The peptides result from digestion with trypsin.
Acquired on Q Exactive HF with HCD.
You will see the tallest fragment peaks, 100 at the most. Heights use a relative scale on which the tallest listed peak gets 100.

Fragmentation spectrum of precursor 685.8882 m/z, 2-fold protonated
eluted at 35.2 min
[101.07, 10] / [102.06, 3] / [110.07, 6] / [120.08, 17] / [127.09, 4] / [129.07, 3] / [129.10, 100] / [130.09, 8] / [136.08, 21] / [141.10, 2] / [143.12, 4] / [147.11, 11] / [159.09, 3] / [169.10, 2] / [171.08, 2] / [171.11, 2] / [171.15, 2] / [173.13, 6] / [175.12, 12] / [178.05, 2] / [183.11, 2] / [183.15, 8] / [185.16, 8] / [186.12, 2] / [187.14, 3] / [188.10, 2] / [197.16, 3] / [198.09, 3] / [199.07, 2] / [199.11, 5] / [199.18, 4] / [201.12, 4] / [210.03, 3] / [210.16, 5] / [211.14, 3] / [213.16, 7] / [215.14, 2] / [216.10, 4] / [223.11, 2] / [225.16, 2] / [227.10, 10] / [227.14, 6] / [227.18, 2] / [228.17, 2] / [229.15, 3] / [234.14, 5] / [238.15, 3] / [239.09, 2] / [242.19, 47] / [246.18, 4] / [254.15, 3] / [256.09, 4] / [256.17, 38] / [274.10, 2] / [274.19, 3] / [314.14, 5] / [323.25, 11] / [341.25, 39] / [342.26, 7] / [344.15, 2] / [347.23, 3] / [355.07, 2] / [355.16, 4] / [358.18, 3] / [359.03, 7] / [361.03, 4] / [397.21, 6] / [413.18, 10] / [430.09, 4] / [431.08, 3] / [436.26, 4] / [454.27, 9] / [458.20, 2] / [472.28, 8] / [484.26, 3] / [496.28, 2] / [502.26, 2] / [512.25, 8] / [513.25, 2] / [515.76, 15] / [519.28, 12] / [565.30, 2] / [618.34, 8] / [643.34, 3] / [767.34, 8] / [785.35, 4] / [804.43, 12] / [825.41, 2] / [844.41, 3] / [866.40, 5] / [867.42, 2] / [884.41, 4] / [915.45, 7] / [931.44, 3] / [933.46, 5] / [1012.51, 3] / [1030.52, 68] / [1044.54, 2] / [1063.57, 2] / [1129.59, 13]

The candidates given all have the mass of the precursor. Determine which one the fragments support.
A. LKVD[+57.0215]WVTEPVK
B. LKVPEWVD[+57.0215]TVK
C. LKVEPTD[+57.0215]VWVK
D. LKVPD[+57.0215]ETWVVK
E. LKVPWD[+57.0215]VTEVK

(B)
Compare the matched b and y ions: 9 for A, 13 for B, 9 for C, 9 for D and 9 for E.

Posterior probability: 0.90
Matched peaks: immonium E 102.06, y1-H2O 129.10, y1-NH3 130.09, y1 147.11, immonium W 159.09, b2-NH3 225.16, y2-H2O 228.17, y2-NH3 229.15, b2 242.19, y2 246.18, b3-H2O 323.25, b3 341.25, y3 347.23, int. PEW 413.18, int. WVD[+57.0215] 458.20, int. VPEW 512.25, y8²⁺ 515.76, y4 519.28, y9²⁺ 565.30, y5 618.34, int. PEWVD[+57.0215]T 785.35, y6 804.43, y7 933.46, y8-H2O 1012.51, y8 1030.52, y9 1129.59